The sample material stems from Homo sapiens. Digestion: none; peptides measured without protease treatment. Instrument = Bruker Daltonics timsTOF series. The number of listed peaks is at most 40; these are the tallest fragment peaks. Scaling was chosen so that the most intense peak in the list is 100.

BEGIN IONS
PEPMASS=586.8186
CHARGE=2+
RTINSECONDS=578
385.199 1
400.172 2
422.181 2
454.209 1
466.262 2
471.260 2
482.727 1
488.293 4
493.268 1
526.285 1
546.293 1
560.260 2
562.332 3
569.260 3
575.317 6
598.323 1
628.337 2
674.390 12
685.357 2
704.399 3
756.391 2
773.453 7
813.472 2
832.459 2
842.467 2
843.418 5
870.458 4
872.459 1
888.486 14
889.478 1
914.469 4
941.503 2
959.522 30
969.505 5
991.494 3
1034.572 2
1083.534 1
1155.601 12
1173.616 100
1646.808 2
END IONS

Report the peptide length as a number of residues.
It contains 11 residues.

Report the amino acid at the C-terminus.
Arginine, written R.

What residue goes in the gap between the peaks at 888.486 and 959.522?
gap=71.036; residue=alanine (A); residue mass=71.037

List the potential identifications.
* NVADVVSKGQR | 0.99

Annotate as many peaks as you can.
488.293 = y4, 575.317 = y5, 674.390 = y6, 773.453 = y7, 888.486 = y8, 959.522 = y9, 400.172 = b4, 598.323 = b6, 685.357 = b7, 813.472 = b8, 870.458 = b9, 471.260 = y4-NH3, 941.503 = y9-H2O, 842.467 = a9, 889.478 = y8 13C

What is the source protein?
ATP-dependent RNA helicase DHX8 (DHX8, Q14562), residues 308 to 318.

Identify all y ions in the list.
y4, y5, y6, y7, y8 and y9.

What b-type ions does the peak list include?
b4, b6, b7, b8 and b9.